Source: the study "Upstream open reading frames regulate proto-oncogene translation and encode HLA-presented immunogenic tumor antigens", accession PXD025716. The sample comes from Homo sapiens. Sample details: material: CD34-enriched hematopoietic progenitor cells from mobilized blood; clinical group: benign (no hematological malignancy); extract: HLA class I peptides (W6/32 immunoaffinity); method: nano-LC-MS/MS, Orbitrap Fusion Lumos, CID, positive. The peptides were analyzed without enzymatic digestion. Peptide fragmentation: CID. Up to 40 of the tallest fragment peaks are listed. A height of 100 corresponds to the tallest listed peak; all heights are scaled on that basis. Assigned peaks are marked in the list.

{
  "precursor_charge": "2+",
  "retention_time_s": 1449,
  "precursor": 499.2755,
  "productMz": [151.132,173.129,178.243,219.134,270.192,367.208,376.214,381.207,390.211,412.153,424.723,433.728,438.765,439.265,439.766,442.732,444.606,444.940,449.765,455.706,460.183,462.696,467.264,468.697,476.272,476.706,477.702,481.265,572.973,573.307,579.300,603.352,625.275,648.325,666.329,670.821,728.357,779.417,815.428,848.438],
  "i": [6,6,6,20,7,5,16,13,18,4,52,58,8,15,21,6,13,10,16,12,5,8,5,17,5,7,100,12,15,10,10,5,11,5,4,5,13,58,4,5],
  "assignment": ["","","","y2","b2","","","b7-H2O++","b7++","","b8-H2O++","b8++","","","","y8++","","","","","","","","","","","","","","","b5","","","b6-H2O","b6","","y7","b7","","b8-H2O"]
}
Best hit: IRHGDSISI
Confidence: almost certain, 99%
PTMs: none
Chemical formula: C42H72N14O14
Theoretical neutral mass: 996.5352 Da
Error: +1.2 ppm
Share of listed intensity explained: 43%
Backbone bonds with an ion: 6 of 8
Taxon: Homo sapiens
Measured neutral mass: 996.536 Da